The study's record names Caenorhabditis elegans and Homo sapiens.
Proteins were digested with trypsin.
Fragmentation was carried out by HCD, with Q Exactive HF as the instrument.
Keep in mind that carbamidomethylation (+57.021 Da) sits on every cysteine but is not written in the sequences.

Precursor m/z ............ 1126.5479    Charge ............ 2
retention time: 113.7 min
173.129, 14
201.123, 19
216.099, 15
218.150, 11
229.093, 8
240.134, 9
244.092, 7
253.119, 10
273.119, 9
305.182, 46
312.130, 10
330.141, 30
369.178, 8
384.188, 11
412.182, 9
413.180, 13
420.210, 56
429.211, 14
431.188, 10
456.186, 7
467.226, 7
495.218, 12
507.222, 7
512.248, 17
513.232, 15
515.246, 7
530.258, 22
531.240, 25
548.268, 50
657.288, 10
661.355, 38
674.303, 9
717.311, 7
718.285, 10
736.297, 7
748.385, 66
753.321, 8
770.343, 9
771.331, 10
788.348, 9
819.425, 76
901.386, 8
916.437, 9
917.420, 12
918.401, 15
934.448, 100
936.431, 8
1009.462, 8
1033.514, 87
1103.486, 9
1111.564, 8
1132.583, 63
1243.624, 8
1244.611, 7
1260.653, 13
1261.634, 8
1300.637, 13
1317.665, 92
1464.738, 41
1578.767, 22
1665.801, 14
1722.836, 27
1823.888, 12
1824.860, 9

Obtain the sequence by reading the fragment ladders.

The precursor at m/z 1126.5479, charge 2+, has a neutral mass of 2251.081 Da.

Beginning at water plus a proton (19.018), read the y ions from the C-terminus:
y2 218.150: +199.132 = a mass that would fit A + K
y3 305.182: +87.032 = S
y4 420.210: +115.028 = D
y5 548.268: +128.058 = Q
y6 661.355: +113.087 = L/I
y7 748.385: +87.030 = S
y8 819.425: +71.040 = A
y9 934.448: +115.023 = D
y10 1033.514: +99.066 = V
y11 1132.583: +99.069 = V
y12 1260.653: +128.070 = Q
y13 1317.665: +57.012 = G
y14 1464.738: +147.073 = F
y15 1578.767: +114.029 = N
y16 1665.801: +87.034 = S
y17 1722.836: +57.035 = G
y18 1823.888: +101.052 = T
MH+ - last y ion: 428.20 = a stretch of undetermined residues

In the b series, reading runs from the N-terminus and begins at a proton (1.007):
b2 201.123: +200.116 = a mass that would fit L/I + S, or T + V
b? 429.211: +228.088 = a mass that would fit M + P, or N + N
b? 530.258: +101.047 = T
b? 674.303: +144.045 = a mass that would fit G + S
b? 788.348: +114.045 = N

Partial sequence: [200.116 Da][228.088 Da]TGSNFGQVVDASLQDS[199.132 Da]. L = Leu or Ile.

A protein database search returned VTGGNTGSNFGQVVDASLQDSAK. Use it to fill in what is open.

200.116 Da is VT, whose residues add up to 200.116.
228.088 Da is GGN, whose residues add up to 228.086.
199.132 Da is AK, whose residues add up to 199.132.
Whole peptide: calculated 2251.072 Da, measured 2251.081.

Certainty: near certain, 99%
Fragment assignments: 934.448 y9, 1317.665 y13, 1033.514 y10, 819.425 y8, 748.385 y7, 1132.583 y11, 420.210 y4, 548.268 y5, 305.182 y3, 1464.738 y14, 661.355 y6, 330.141 internal TGGN, 1722.836 y17, 531.240 y5-NH3, 1578.767 y15, 530.258 b6, 201.123 b2, 512.248 b6-H2O, 216.099 internal NT, 513.232 b6-NH3, 918.401 b10-NH3, 429.211 b5, 173.129 a2, 1665.801 y16, 1260.653 y12, 1300.637 b14-H2O, 1823.888 y18, 917.420 b10-H2O, 218.150 y2, 657.288 b8-NH3, 771.331 b9-NH3, 273.119 internal GNT, 916.437 y9-H2O, 240.134 b3-H2O, 412.182 b5-NH3, 788.348 b9, 674.303 b8, 1103.486 b12-NH3, 770.343 b9-H2O, 229.093 internal GGN, 1243.624 y12-NH3, 244.092 internal QD